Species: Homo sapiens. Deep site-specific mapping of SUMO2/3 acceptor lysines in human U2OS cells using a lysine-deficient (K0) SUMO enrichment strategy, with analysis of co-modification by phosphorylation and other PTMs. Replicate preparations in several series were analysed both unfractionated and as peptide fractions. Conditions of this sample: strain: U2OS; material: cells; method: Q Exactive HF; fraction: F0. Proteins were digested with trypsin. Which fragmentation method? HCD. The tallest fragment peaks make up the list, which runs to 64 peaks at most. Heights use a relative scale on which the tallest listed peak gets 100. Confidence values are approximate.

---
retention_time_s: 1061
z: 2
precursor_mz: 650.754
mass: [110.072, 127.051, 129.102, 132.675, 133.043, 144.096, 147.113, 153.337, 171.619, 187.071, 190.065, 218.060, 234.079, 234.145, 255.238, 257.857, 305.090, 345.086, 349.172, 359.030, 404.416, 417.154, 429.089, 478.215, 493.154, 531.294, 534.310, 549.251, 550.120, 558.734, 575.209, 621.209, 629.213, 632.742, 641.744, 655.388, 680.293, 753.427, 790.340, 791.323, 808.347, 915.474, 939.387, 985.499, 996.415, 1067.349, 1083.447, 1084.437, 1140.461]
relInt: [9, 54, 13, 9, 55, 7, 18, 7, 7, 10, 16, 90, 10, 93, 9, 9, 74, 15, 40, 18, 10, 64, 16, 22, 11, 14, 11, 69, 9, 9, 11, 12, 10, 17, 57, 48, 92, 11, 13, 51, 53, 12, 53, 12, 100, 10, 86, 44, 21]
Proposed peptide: C(cam)GSGMQMAEDSK (confidence 0.99)
Mods: carbamidomethylation on C1 | Elemental formula: C48H81N15O21S3 | Calculated monoisotopic mass: 1299.4894 Da | Explained intensity: 69% | Protein's organism: Homo sapiens | Measured neutral mass: 1299.493 Da | Order taken from the database: none
Ion assignments:
- 996.415: y9
- 234.145: y2
- 680.293: y6
- 218.060: b2
- 1083.447: y10
- 305.090: b3
- 549.251: y5
- 641.744: precursor-H2O^2
- 133.043: a1
- 939.387: y8
- 808.347: y7
- 791.323: y7-NH3
- 349.172: y3
- 478.215: y4
- 1140.461: y11
- 147.113: y1
- 190.065: a2
- 129.102: y1-H2O
- 790.340: y7-H2O
- 621.209: b6
- 493.154: b5